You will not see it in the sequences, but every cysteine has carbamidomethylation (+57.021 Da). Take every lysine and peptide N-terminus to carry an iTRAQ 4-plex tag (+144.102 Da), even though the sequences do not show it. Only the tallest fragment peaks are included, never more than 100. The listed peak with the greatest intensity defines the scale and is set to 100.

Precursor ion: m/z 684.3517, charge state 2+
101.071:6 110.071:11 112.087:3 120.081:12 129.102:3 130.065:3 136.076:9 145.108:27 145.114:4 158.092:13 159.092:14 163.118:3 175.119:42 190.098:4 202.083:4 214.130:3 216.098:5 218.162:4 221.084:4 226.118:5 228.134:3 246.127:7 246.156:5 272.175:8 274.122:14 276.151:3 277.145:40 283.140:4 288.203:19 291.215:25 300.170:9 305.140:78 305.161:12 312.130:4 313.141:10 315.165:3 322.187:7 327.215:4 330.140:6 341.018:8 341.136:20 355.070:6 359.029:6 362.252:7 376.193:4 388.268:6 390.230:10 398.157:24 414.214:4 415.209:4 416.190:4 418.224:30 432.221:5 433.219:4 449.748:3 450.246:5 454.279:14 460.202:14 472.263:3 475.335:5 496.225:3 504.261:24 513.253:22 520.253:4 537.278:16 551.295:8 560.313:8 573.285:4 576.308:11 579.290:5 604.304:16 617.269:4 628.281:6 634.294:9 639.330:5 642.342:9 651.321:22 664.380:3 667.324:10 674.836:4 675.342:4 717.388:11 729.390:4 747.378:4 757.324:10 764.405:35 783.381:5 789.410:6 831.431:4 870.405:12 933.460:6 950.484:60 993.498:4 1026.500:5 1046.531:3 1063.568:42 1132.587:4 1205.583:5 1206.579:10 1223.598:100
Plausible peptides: {"CIWLNSQFR": "very strong"}
PTMs: only the fixed ones; Calculated mass: 1366.6938 Da; Mass error: -3.6 ppm; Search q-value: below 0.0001; Protein's organism: Mus musculus; Order taken from the database: none
Ion assignments: b1 = 305.140, y7 = 950.484, y1 = 175.119, y8 = 1063.568, a1 = 277.145, y6 = 764.405, b2 = 418.224, whole tag = 145.108, y5 = 651.321, y4 = 537.278, b3 = 604.304, Imm-W = 159.092, y1-NH3 = 158.092, Imm-F = 120.081, y2-NH3 = 305.161, a3 = 576.308, b4 = 717.388, a2 = 390.230, int. IW = 300.170, y5-NH3 = 634.294, int. IW-CO = 272.175, y2 = 322.187, y7-NH3 = 933.460, int. NSQ = 330.140, Imm-Q = 101.071, y3 = 450.246, int. SQ = 216.098, b5 = 831.431, int. WLN = 414.214, y3-NH3 = 433.219, int. NS = 202.083, y4-NH3 = 520.253, y6-NH3 = 747.378, int. NSQ-H2O = 312.130, int. LN = 228.134, Imm-R-NH3 = 112.087, int. LNS = 315.165

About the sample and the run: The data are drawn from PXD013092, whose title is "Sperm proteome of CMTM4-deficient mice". Derived from Mus musculus. Protein digestion was performed with trypsin. Mass spectrometer: Q Exactive.